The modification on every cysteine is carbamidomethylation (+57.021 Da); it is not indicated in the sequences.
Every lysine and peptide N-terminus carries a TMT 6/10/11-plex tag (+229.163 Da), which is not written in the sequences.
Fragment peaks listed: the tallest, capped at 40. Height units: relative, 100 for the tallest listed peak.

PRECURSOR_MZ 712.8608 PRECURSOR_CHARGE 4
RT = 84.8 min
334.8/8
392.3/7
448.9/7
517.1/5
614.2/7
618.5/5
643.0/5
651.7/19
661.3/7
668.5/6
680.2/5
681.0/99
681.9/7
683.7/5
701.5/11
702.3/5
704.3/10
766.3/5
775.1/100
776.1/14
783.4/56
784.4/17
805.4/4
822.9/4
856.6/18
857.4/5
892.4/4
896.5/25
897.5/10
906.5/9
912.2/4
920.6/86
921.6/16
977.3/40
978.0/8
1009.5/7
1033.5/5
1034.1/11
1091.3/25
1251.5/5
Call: CERPLQGYSVEYQLLN(deam)GGELHR
Probability correct: 90%
Elemental formula: C121[13C]4H195N34[15N]O39S
Monoisotopic mass: 2847.4177 Da
Matched intensity: 61%
Bonds covered: 6 of 21
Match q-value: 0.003
Protein match: Integrin beta-4 (ITGB4, P16144)
Taxon: Homo sapiens
Precursor neutral mass: 2847.414 Da
Residues the ladder does not order: C1-E11, G17-R22
Annotation:
668.5 y6+
334.8 y6++
783.4 y7+
392.3 y7++
896.5 y8+
448.9 y8++
1009.5 y9+
775.1 b11++
856.6 b12++
920.6 b13++
977.3 b14++
1033.5 b15++
1091.3 b16++
701.5 b10-H2O++
784.4 y7+ isotope
897.5 y8+ isotope

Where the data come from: The sample comes from Homo sapiens. Conditions of this sample: fraction: 18. The protease used was trypsin. Instrument = Orbitrap Fusion Lumos; fragmentation = CID. MS2 resolution: low (0.5 m/z tolerance).